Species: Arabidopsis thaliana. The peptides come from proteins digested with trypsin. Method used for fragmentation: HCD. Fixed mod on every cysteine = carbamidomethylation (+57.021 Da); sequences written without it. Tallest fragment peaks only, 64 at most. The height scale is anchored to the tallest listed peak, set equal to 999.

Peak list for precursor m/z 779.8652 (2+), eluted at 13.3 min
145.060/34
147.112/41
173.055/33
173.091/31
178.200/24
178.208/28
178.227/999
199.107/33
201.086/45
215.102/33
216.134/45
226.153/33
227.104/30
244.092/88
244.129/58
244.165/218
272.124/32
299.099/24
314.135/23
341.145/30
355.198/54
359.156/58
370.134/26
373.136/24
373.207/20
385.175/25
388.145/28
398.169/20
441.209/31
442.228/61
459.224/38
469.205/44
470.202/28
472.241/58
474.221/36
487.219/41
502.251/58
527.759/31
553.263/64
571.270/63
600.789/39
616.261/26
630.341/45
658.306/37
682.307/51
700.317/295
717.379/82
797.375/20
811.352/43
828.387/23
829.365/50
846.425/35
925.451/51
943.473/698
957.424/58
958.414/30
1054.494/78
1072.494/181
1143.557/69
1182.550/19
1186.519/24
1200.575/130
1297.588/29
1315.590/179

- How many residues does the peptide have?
  It has 15 residues.

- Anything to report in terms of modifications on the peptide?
  No.

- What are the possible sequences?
  SGVDGAEPESKEEPK
Confidence: 99%

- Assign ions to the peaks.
  147.112 -> y1, 244.165 -> y2, 373.207 -> y3, 502.251 -> y4, 630.341 -> y5, 717.379 -> y6, 846.425 -> y7, 943.473 -> y8, 472.241 -> y8 2+, 1143.557 -> y10, 1200.575 -> y11, 600.789 -> y11 2+, 658.306 -> y12 2+, 145.060 -> b2, 244.129 -> b3, 359.156 -> b4, 487.219 -> b6, 616.261 -> b7, 1186.519 -> b12, 1315.590 -> b13, 226.153 -> y2-H2O, 355.198 -> y3-H2O, 925.451 -> y8-H2O, 1054.494 -> y9-H2O, 527.759 -> y9-H2O 2+, 1182.550 -> y11-H2O, 1297.588 -> y12-H2O, 341.145 -> b4-H2O, 398.169 -> b5-H2O, 469.205 -> b6-H2O, 216.134 -> a3, 459.224 -> a6, 173.055 -> internal DG, 173.091 -> internal AE-CO, 199.107 -> internal EP-CO, 201.086 -> internal AE, 215.102 -> internal VD, 227.104 -> internal EP, 244.092 -> internal DGA, 272.124 -> internal GVD, 314.135 -> internal PES, 373.136 -> internal DGAE, 442.228 -> internal PESK, 474.221 -> internal ESKE, 571.270 -> internal PESKE, 700.317 -> internal PESKEE